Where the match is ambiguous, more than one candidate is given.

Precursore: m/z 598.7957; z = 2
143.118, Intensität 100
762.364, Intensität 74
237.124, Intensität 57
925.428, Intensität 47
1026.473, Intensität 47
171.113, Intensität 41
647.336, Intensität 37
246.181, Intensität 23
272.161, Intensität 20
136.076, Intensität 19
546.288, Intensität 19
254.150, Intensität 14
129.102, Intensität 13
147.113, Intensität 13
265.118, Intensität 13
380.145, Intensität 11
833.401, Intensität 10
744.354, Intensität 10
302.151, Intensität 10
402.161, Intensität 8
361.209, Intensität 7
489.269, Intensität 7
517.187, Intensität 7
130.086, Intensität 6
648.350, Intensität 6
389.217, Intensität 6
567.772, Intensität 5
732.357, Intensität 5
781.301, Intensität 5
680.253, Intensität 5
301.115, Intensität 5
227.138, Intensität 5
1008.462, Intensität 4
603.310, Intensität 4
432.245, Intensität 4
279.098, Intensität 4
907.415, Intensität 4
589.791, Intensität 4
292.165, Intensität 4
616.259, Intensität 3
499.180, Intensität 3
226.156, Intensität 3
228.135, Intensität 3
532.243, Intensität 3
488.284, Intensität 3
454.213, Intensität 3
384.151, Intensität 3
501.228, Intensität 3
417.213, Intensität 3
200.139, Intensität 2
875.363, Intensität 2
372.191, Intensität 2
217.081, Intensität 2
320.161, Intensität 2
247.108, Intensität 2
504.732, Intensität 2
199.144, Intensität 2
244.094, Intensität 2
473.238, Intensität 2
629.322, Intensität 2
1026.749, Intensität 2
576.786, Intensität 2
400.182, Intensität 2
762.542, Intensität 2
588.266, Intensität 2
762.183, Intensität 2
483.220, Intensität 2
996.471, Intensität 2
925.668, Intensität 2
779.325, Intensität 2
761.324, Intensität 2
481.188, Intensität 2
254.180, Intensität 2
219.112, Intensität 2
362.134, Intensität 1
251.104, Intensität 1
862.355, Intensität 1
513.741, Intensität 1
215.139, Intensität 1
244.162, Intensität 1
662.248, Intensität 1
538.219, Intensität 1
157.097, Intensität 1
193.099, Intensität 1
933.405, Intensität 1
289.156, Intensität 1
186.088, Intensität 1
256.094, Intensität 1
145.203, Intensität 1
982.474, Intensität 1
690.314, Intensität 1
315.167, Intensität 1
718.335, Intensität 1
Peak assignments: 147.113 = y1+; 246.181 = y2+; 361.209 = y3+; 432.245 = y4+; 489.269 = y5+; 546.288 = y6+; 647.336 = y7+; 762.364 = y8+; 925.428 = y9+; 1026.473 = y10+; 513.741 = y10++; 171.113 = b2+; 272.161 = b3+; 129.102 = y1-H2O+; 130.086 = y1-NH3+; 629.322 = y7-H2O+; 315.167 = y7-H2O++; 744.354 = y8-H2O+; 907.415 = y9-H2O+; 454.213 = y9-H2O++; 1008.462 = y10-H2O+; 504.732 = y10-H2O++; 254.150 = b3-H2O+; 417.213 = b4-H2O+; 532.243 = b5-H2O+; 690.314 = b7-H2O+; 143.118 = a2+; 589.791 = precursor-H2O++; 186.088 = int GGA; 215.139 = int IT; 217.081 = int DT; 237.124 = int TY-CO; 244.094 = int GAD; 247.108 = int TY-H2O; 251.104 = int YD-CO; 265.118 = int TY; 279.098 = int YD; 301.115 = int GGAD; 362.134 = int TYD-H2O; 380.145 = int TYD; 136.076 = imm. Y
Proposed sequence: GITYDTGGADVK, probability 0.99
Modified residues: none
Calculated mass: 1195.5721 Da
Error: +4.0 ppm
Share of listed intensity explained: 80%
Stretches of unproven order: G1-I2

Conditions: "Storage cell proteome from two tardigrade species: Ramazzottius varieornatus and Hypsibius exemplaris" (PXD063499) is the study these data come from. Species listed for the study: Ramazzottius varieornatus and Hypsibius exemplaris. Conditions of this sample: material: storage cells; treatment: starved 48 h. The proteins had been digested by trypsin. Spectra from Orbitrap Exploris 480, fragmentation method HCD.